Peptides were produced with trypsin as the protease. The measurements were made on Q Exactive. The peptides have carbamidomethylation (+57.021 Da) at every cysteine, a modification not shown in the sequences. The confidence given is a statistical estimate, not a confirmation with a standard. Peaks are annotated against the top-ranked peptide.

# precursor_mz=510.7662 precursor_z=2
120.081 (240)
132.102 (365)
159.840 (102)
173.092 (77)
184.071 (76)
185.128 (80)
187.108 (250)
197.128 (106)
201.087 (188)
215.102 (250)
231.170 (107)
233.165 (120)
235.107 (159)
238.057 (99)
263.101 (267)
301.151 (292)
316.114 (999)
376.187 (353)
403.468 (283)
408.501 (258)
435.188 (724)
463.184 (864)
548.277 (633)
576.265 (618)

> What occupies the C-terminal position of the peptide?
L/I, leucine or isoleucine.

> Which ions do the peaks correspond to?
mz,ion
132.102,y1 +I
231.170,y2 +V
201.087,b2 +AE
316.114,b3 +D
463.184,b4 +F
576.265,b5 +I
173.092,a2
435.188,a4
187.108,VD-CO internal
215.102,VD internal
235.107,DF-CO internal
263.101,DF internal
376.187,DFI internal
120.081,immonium F

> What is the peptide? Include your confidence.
{"AEDFIVDVI": "99%"}

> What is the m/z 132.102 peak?
That's y1 at m/z 132.102, in other words the last residue (I), charge 1+.

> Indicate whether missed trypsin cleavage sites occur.
There are none.

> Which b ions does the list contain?
b2, b3, b4 and b5.